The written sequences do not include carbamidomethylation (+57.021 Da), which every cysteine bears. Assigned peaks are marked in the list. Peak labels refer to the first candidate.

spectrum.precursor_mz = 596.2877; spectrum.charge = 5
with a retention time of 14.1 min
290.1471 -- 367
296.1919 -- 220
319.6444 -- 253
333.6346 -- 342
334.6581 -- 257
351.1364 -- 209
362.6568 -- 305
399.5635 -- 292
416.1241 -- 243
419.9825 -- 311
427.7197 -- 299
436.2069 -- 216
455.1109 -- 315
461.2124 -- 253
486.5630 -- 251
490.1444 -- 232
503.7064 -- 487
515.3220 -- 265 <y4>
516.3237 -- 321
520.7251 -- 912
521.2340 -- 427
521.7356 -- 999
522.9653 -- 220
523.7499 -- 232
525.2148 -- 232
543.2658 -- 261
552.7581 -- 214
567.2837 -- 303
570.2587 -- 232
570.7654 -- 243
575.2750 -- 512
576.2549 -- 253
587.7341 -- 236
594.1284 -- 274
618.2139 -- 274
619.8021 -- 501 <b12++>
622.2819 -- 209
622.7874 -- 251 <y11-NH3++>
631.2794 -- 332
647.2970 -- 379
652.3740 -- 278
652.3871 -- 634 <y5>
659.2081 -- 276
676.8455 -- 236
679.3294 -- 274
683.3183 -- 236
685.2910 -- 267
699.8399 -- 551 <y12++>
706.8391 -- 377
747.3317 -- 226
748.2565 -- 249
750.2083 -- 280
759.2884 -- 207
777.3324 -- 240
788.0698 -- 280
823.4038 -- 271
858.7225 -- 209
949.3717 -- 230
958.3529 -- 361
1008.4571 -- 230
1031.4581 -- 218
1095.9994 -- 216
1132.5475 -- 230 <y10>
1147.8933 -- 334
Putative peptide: HQHGSHGALDVVIVEHEGDGNHHLVQR
Conf.: tentative, 60%
Alternative assignments: nothing close
Precursor neutral mass: 2976.402 Da

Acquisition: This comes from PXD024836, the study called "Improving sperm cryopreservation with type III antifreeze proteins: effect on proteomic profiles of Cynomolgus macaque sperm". Digestion protease: trypsin. Which instrument? timsTOF Pro.